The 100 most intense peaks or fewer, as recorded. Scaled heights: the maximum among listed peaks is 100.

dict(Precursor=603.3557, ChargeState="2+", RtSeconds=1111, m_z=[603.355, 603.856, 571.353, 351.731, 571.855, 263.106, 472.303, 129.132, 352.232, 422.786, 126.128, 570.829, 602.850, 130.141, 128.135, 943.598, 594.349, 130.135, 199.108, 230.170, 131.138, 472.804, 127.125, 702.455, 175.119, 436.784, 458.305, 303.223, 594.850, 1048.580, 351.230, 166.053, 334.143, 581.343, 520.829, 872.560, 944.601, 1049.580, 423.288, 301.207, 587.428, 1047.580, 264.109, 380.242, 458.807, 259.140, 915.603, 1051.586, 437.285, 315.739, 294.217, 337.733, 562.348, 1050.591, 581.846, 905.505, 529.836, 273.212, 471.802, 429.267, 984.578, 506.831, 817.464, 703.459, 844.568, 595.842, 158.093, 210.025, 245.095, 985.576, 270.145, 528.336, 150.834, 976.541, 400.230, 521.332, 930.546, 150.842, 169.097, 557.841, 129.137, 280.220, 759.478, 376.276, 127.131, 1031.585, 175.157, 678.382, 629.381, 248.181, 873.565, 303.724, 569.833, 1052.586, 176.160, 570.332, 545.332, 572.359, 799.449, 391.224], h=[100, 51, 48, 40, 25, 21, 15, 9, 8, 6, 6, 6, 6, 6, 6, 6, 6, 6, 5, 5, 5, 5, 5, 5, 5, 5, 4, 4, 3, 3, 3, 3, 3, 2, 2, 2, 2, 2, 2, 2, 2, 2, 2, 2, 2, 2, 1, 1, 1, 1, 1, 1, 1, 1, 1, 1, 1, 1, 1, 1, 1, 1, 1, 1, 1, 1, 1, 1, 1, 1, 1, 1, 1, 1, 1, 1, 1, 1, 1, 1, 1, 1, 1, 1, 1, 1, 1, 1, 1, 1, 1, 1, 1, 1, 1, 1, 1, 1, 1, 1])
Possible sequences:
#1 [TMT6plex]-AQVTSTLTR	high, 90%
Modifications: a TMT 6/10/11-plex tag on the N-terminus
Chemical formula: C48[13C]4H93N14[15N]O17
Calculated monoisotopic mass: 1204.6978 Da
Precursor error: -0.8 ppm
Backbone bonds with an ion: 7 of 8
Observed mass: 1204.697 Da
Fragment assignments: reporter ion (126.128); reporter ion (127.125); reporter ion (127.131); reporter ion (128.135); reporter ion (129.132); reporter ion (129.137); reporter ion (130.135); reporter ion (130.141); reporter ion (131.138); y1-NH3 (158.093); y1 (175.119); cleaved tag (230.170); y2-NH3 (259.140); a1 (273.212); b1 (301.207); b2 (429.267); b3 (528.336); prec-H2O^2 (594.349); prec-H2O^2 isotope (594.850); prec^2 (603.355); prec^2 isotope (603.856); b4 (629.381); y6 (678.382); b6-H2O (799.449); b6 (817.464); y8 (905.505); b7 (930.546); b8 (1031.585)

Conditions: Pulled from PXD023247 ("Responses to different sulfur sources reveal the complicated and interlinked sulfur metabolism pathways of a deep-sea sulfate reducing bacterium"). Sample source (organism): Oceanidesulfovibrio marinus. Sample conditions: run type: fraction series; strain: CS1; material: cells. Proteolytic enzyme: trypsin. Fragmentation was carried out by HCD, with Q Exactive Plus as the instrument.